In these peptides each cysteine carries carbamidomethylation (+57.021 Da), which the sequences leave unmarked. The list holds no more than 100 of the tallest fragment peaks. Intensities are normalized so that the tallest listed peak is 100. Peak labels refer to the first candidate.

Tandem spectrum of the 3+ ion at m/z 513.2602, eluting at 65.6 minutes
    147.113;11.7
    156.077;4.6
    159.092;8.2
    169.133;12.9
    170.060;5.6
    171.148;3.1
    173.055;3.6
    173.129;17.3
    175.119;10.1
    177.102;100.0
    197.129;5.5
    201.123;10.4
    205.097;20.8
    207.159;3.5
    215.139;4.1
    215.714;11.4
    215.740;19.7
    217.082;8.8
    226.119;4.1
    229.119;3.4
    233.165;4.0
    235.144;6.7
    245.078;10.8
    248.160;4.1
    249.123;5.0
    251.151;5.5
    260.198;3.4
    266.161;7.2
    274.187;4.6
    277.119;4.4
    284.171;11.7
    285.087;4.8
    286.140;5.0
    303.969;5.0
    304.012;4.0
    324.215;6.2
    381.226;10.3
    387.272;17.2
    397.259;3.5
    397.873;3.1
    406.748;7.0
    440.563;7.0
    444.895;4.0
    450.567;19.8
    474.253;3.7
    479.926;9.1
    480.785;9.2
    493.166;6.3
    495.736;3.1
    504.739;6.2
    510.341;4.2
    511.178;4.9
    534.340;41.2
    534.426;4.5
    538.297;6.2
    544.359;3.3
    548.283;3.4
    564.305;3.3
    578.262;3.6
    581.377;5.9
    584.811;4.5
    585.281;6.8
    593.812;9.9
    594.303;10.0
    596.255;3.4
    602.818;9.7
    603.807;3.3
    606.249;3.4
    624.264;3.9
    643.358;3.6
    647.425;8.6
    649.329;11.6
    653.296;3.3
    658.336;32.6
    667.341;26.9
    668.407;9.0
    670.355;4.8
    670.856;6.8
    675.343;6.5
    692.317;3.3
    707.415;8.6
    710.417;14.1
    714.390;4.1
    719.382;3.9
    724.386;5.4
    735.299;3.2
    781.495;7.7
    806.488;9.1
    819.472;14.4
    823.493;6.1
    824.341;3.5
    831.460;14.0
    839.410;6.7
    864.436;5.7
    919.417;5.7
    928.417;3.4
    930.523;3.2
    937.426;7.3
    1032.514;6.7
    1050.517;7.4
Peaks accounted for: 147.11 y1+, 177.10 a2+, 205.10 b2+, 266.16 y2-H2O+, 284.17 y2+, 397.26 y3+, 480.79 y8++, 510.34 y4+, 511.18 int(EEDH), 538.30 y9++, 581.38 y5+, 593.81 y10-H2O++, 594.30 y10-NH3++, 602.82 y10++, 658.34 y11-H2O++, 667.34 y11++, 710.42 y6+, 806.49 y7-NH3+, 823.49 y7+
Putative peptide: GFEEDHIEALLHK
How sure: 0.99
Modifications: none; Molecular formula: C69H104N18O22; Mass error: +1.0 ppm; Intensity explained: 35%; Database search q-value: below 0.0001; Residues whose order the peaks leave open: G1-F2

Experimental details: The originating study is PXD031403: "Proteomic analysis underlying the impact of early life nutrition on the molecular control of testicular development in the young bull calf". Taxonomy: Bos taurus. Sample details: material: testes parenchyma. The peptides come from proteins digested with trypsin. Mass spectrometer: Q Exactive. Fragmentation method: HCD.